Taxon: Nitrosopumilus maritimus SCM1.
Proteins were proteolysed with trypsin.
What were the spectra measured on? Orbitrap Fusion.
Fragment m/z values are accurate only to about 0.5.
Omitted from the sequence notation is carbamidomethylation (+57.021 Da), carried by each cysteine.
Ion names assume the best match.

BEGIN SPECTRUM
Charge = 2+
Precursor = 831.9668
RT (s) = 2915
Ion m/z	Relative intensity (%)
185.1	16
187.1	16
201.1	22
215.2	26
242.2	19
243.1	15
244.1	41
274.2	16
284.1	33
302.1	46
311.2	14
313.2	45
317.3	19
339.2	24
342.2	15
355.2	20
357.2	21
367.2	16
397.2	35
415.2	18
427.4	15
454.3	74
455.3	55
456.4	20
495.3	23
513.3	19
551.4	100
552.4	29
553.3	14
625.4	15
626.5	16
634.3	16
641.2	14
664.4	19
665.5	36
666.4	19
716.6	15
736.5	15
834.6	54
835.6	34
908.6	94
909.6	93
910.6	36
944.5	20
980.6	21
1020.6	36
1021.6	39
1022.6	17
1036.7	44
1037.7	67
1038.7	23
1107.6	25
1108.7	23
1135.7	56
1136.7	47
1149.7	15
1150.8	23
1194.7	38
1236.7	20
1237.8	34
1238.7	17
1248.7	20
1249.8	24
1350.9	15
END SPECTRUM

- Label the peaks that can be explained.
  y3 +LGK (317.3), y4 +H (454.3), y5 +P (551.4), y6 +L (664.4), y8 +GL (834.6), y9 +W (1020.6), y10 +D (1135.7), y11 +L (1248.7), b2 +AE (201.1), b3 +T (302.1), b4 +L (415.2), y2-NH3 (187.1), b3-H2O (284.1), b4-H2O (397.2), a3 (274.2), y5+i (552.4), y8+i (835.6), y10+i (1136.7)

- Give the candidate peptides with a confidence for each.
  AETLLDWGLLPHLGK (high, 99%)

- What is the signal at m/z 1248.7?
  m/z 1248.7: y11, the last 11 residues (LDWGLLPHLGK), charge 1+.

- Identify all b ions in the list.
  b2, b3 and b4.